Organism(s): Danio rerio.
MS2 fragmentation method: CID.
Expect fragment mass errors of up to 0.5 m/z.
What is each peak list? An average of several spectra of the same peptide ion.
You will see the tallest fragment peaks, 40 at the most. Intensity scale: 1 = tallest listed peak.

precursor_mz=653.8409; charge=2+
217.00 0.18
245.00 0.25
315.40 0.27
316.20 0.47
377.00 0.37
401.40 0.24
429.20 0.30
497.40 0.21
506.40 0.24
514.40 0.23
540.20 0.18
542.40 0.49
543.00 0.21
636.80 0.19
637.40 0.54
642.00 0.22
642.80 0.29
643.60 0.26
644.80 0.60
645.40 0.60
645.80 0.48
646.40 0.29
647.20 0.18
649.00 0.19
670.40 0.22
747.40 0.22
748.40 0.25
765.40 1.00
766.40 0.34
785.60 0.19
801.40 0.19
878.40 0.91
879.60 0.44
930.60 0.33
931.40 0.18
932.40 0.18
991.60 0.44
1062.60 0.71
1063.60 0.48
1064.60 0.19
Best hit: MLALIQMETEK (prob. 99%)
PTMs: none | Calculated monoisotopic mass: 1305.6672 Da | Intensity explained: 70% | Order not shown by the fragments: M1-L2, T9-K11
Ions assigned:
217.00 0.18 a2
245.00 0.25 b2
315.40 0.27 none
316.20 0.47 b3
377.00 0.37 y3
401.40 0.24 a4
429.20 0.30 b4
497.40 0.21 none
506.40 0.24 y4
514.40 0.23 a5
540.20 0.18 none
542.40 0.49 b5
543.00 0.21 none
636.80 0.19 none
637.40 0.54 y5
642.00 0.22 none
642.80 0.29 none
643.60 0.26 none
644.80 0.60 prec-H2O++
645.40 0.60 none
645.80 0.48 none
646.40 0.29 none
647.20 0.18 none
649.00 0.19 none
670.40 0.22 b6
747.40 0.22 y6-H2O
748.40 0.25 y6-NH3
765.40 1.00 y6
766.40 0.34 y6 iso1
785.60 0.19 none
801.40 0.19 b7
878.40 0.91 y7
879.60 0.44 y7 iso1
930.60 0.33 b8
931.40 0.18 b8 iso1
932.40 0.18 none
991.60 0.44 y8
1062.60 0.71 y9
1063.60 0.48 y9 iso1
1064.60 0.19 none